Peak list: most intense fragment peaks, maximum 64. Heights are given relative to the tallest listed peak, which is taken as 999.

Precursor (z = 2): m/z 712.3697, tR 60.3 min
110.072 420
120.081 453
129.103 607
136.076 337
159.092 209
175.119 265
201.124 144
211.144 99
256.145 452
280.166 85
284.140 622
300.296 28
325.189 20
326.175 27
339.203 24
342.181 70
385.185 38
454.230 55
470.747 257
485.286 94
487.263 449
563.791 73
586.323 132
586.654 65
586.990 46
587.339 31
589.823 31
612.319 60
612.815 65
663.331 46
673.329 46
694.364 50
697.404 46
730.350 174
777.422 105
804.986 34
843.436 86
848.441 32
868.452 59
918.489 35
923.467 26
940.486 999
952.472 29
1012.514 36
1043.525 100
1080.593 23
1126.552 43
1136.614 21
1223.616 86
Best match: VTPWPLGADPQSR - 99%
Mods: none | Formula: C64H98N18O19 | Bonds covered: 8 of 12 | Source protein: Oxysterols receptor LXR-beta (Nr1h2, Q60644) | Location: 234-246 | Precursor neutral mass: 1422.725 Da | Order not shown by the fragments: V1-T2, A8-D9, P10-S12
Marked peaks: 940.49 is y9; 284.14 is int PW; 256.15 is int PW-CO; 487.26 is y4; 175.12 is y1; 470.75 is y9 2+; 159.09 is imm(W); 730.35 is y7; 201.12 is b2; 211.14 is int PL; 843.44 is y8; 1223.62 is y11; 280.17 is b3-H2O; 563.79 is y10 2+; 612.82 is y11 2+ isotope; 612.32 is y11 2+; 454.23 is int PLGAD; 673.33 is y6; 385.19 is int TPW; 923.47 is y9-NH3; 339.20 is int PLGA

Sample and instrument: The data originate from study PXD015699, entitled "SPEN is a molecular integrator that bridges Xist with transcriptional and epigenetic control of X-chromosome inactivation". Sample from Mus musculus. Experimental condition: material: nuclear extract; extract: GFP-trap immunoprecipitate. Enzyme used for proteolysis: trypsin. Setup: Q Exactive HF-X, HCD.